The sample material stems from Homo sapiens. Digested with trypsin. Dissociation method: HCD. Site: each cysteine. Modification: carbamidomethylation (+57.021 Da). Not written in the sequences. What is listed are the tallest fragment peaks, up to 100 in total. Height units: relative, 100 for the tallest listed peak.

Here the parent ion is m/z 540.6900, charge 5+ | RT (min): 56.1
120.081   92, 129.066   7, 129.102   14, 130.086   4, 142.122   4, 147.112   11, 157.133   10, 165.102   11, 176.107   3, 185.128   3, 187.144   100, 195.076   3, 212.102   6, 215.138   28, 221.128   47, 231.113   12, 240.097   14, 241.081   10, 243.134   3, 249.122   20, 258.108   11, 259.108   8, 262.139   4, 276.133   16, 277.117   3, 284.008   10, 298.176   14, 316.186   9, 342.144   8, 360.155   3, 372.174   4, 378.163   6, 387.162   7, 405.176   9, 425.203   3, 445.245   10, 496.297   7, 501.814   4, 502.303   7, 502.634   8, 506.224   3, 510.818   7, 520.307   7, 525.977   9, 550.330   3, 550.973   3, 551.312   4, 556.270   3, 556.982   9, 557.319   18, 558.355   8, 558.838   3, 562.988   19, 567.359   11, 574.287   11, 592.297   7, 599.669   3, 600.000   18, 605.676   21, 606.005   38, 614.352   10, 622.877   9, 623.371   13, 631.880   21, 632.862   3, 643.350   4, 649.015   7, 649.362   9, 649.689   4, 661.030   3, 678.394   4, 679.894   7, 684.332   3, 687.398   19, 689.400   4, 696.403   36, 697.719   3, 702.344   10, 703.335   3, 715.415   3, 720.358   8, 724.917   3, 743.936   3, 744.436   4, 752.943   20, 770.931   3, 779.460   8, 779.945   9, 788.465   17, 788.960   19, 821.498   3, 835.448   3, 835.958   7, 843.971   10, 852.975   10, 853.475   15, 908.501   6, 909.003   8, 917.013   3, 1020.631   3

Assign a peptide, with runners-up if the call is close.
TITFEQFQEALEELAKKRFKDK
Match confidence: 90%

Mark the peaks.
120.08 → Imm-F
129.10 → y1-H2O+
130.09 → y1-NH3+
147.11 → y1+
157.13 → int AL-CO
185.13 → int AL
187.14 → a2+
215.14 → b2+
221.13 → int TF-CO
231.11 → int TF-H2O
240.10 → int EQ-H2O
243.13 → int LE
249.12 → int TF
258.11 → int EQ
259.11 → int FE-H2O
262.14 → y2+
276.13 → int QF
277.12 → int FE
298.18 → b3-H2O+
316.19 → b3+
360.16 → int TFE-H2O
372.17 → int LEE
378.16 → int TFE
405.18 → int FEQ
445.25 → b4-H2O+
501.81 → y8-H2O++
502.30 → y12+++
502.63 → y12+++ isotope
506.22 → int TFEQ
510.82 → y8++
525.98 → y13+++
558.36 → y9-H2O++
567.36 → y9++
574.29 → b5-H2O+
592.30 → b5+
622.88 → y10-H2O++
623.37 → y10-NH3++
631.88 → y10++
687.40 → y11-H2O++
696.40 → y11++
702.34 → b6-H2O+
720.36 → b6+
743.94 → y12-H2O++
744.44 → y12-NH3++
752.94 → y12++
779.46 → y13-H2O++
779.95 → y13-NH3++
788.47 → y13++
788.96 → y13++ isotope
821.50 → y6+
843.97 → y14-H2O++
908.50 → y15-NH3++
909.00 → y15-NH3++ isotope
917.01 → y15++
1020.63 → y8+